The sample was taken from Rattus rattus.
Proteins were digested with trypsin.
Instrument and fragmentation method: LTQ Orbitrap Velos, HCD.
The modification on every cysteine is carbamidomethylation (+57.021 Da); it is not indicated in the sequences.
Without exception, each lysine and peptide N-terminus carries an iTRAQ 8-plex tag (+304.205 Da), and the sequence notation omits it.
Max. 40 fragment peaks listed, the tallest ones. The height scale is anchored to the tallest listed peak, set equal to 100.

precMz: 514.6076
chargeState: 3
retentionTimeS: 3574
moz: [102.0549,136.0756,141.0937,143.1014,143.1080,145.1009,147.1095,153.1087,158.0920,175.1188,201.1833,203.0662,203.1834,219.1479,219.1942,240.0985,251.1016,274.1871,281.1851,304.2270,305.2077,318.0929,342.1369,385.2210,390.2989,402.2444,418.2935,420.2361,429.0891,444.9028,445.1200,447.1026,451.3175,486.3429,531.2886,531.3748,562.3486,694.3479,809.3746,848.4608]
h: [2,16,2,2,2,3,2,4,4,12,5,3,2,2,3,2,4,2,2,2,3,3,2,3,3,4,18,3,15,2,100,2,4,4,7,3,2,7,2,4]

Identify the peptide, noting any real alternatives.
LLSDDYEQVR - 99%

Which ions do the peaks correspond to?
418.2935 = b(1) | 136.0756 = imm Y | 175.1188 = y(1) | 694.3479 = y(5) | 531.2886 = y(4) | 402.2444 = y(3) | 848.4608 = b(5) | 158.0920 = y(1)-NH3 | 305.2077 = tag ion | 390.2989 = a(1) | 531.3748 = b(2) | 318.0929 = internal SDD | 385.2210 = y(3)-NH3 | 809.3746 = y(6) | 274.1871 = y(2) | 102.0549 = imm E

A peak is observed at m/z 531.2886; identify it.
m/z 531.2886 is y(4): the last 4 residues (EQVR), charge 1+.